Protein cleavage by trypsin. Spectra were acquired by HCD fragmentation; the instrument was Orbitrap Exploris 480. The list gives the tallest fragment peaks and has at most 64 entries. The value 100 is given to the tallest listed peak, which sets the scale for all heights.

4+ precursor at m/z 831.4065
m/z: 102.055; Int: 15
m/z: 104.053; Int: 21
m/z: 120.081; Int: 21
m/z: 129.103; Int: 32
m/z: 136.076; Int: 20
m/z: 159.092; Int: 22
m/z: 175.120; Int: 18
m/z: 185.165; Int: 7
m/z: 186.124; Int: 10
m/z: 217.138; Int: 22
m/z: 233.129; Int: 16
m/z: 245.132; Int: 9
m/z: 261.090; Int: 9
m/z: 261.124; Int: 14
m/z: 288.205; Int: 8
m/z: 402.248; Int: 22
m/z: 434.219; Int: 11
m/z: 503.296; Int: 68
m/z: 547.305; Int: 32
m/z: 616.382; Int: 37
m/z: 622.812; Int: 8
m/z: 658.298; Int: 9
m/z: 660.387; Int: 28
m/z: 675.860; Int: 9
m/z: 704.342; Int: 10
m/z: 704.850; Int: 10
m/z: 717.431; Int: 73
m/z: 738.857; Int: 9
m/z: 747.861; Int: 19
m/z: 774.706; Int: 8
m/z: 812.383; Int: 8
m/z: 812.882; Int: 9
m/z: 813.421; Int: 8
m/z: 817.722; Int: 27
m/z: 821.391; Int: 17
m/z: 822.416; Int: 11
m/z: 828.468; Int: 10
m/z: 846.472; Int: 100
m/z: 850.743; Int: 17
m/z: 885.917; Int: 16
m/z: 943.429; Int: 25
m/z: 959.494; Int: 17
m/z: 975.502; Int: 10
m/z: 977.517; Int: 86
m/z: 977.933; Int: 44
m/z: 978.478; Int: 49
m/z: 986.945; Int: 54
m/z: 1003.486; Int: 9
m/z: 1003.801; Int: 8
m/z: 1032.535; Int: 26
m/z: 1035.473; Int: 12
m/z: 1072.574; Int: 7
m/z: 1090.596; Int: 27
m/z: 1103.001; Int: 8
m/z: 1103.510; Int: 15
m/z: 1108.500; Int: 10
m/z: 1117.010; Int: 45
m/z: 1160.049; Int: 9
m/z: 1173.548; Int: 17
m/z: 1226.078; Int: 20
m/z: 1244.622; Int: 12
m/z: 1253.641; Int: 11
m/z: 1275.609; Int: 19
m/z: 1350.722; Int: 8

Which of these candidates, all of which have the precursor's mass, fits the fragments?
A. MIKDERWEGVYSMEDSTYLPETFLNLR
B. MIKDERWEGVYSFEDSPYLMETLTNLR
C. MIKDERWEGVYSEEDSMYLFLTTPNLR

Which one? B, MIKDERWEGVYSFEDSPYLMETLTNLR. The b and y ions that match come to 10 for A, 26 for B and 12 for C.

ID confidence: 99%
Peak annotations: 102.055 [immonium E]; 104.053 [immonium M]; 120.081 [immonium F]; 136.076 [immonium Y]; 159.092 [immonium W]; 175.120 [y1]; 217.138 [a2]; 233.129 [internal PY-CO]; 245.132 [b2]; 261.090 [internal ME]; 261.124 [internal PY]; 288.205 [y2]; 402.248 [y3]; 503.296 [y4]; 616.382 [y5]; 622.812 [b10²⁺]; 658.298 [b16³⁺]; 675.860 [y11²⁺]; 704.342 [b11²⁺]; 704.850 [b11²⁺ isotope]; 717.431 [y6]; 738.857 [b12-H2O²⁺]; 747.861 [b12²⁺]; 812.383 [b13-H2O²⁺]; 812.882 [b13-NH3²⁺]; 821.391 [b13²⁺]; 828.468 [y7-H2O]; 846.472 [y7]; 885.917 [b14²⁺]; 943.429 [b15²⁺]; 959.494 [b7]; 977.517 [y8]; 977.933 [b16-H2O²⁺]; 986.945 [b16²⁺]; 1035.473 [b17²⁺]; 1072.574 [y9-H2O]; 1090.596 [y9]; 1108.500 [b18-NH3²⁺]; 1117.010 [b18²⁺]; 1173.548 [b19²⁺]; 1244.622 [b10]; 1275.609 [y21²⁺]; 1350.722 [y11]